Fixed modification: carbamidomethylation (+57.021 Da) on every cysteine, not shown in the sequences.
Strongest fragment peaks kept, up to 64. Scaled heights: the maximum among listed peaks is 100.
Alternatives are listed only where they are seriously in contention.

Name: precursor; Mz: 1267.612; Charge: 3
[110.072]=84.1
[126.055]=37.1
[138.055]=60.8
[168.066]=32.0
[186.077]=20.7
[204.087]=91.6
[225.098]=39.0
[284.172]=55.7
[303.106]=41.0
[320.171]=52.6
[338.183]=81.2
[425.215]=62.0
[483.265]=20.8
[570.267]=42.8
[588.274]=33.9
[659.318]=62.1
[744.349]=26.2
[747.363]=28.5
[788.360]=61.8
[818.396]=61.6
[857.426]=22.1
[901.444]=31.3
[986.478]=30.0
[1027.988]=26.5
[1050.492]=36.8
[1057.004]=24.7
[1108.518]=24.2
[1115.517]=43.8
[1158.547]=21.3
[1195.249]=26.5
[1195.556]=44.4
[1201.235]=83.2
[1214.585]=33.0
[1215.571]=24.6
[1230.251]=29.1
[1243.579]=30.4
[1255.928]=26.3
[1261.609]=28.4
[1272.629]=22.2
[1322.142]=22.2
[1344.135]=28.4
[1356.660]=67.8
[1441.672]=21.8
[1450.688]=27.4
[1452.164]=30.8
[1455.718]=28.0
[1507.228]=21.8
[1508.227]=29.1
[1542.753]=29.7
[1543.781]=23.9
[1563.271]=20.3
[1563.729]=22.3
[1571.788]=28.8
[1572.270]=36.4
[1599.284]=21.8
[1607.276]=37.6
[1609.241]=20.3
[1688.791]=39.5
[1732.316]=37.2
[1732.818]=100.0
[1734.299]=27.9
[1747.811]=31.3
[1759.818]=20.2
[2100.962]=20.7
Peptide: ISHSYAEIEQTITLDHSEGFSVLQEELCTAQHK, near certain
Modifications: only the fixed ones
Intensity explained: 58%
Bonds covered: 20 of 32
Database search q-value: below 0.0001
Observed mass: 3799.814 Da
Residues the ladder does not order: I1-H3, E9-Q10, T11-D15, H16-E18, G19-F20, A30-Q31, H32-K33
Interpreted peaks: 1732.818 -> y_30(2+) isotope; 110.072 -> immonium H; 338.183 -> b_3; 1356.660 -> y_11; 659.318 -> b_6; 425.215 -> b_4; 788.360 -> b_7; 284.172 -> y_2; 320.171 -> b_3-H2O; 1115.517 -> y_9; 570.267 -> b_5-H2O; 1688.791 -> y_29(2+); 225.098 -> internal SH; 1607.276 -> y_28(2+); 1732.316 -> y_30(2+); 1050.492 -> y_18(2+); 588.274 -> b_5; 1214.585 -> b_22-NH3(2+); 901.444 -> b_8; 1243.579 -> y_10; 986.478 -> y_8; 1542.753 -> y_13; 1261.609 -> precursor-H2O(3+); 1455.718 -> y_12; 1450.688 -> y_25(2+); 1027.988 -> b_18(2+); 744.349 -> y_6; 1322.142 -> y_23(2+); 857.426 -> y_7; 1441.672 -> y_25-H2O(2+); 1507.228 -> y_26(2+); 1158.547 -> b_10; 483.265 -> y_4; 1609.241 -> b_28(2+); 1563.271 -> y_27-NH3(2+)

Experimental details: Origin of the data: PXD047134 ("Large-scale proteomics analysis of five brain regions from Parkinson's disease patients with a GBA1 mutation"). In terms of species, the sample is from Homo sapiens. Conditions of this sample: material: brain tissue; clinical group: idiopathic Parkinson's disease. Protein cleavage by trypsin. Setup: Q Exactive HF, HCD.